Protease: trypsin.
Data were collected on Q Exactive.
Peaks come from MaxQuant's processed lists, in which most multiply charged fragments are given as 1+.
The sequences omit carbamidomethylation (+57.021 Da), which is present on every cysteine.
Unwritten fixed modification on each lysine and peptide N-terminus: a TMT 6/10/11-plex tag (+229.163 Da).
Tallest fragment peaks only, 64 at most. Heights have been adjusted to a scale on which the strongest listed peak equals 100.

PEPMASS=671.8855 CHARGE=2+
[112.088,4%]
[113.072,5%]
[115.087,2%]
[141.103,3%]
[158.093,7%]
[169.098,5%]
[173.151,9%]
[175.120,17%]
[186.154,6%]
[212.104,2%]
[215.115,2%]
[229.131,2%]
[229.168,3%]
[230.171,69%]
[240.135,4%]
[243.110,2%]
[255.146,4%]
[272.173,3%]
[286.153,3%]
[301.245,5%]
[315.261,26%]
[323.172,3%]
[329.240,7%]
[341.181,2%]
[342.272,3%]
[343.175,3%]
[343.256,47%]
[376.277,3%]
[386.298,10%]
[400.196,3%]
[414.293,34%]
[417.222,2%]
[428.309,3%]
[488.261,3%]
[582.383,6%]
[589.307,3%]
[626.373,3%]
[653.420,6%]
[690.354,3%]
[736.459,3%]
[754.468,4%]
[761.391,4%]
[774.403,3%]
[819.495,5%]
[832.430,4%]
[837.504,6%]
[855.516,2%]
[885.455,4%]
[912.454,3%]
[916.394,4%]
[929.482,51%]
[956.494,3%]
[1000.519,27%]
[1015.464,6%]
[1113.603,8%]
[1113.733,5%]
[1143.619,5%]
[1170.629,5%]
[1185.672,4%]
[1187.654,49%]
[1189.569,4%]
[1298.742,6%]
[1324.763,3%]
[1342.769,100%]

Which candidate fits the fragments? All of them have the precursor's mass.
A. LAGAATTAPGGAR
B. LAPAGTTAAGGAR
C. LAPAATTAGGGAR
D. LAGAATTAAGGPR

C
Counting the matched b and y ions gives 5 for A, 8 for B, 15 for C and 6 for D.

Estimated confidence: 99%
Matched peaks:
175.120	y1
417.222	y5
488.261	y6
589.307	y7
690.354	y8
761.391	y9
832.430	y10
929.482	y11
1000.519	y12
343.256	b1
414.293	b2
582.383	b4
653.420	b5
754.468	b6
855.516	b7
158.093	y1-NH3
229.131	y2-NH3
286.153	y3-NH3
343.175	y4-NH3
400.196	y5-NH3
912.454	y11-NH3
736.459	b6-H2O
837.504	b7-H2O
315.261	a1
386.298	a2
1342.769	precursor
141.103	internal-AP-CO
169.098	internal-AP
240.135	internal-APA
243.110	internal-AGGG
341.181	internal-PAAT
112.088	R-NH3 immonium
230.171	intact tag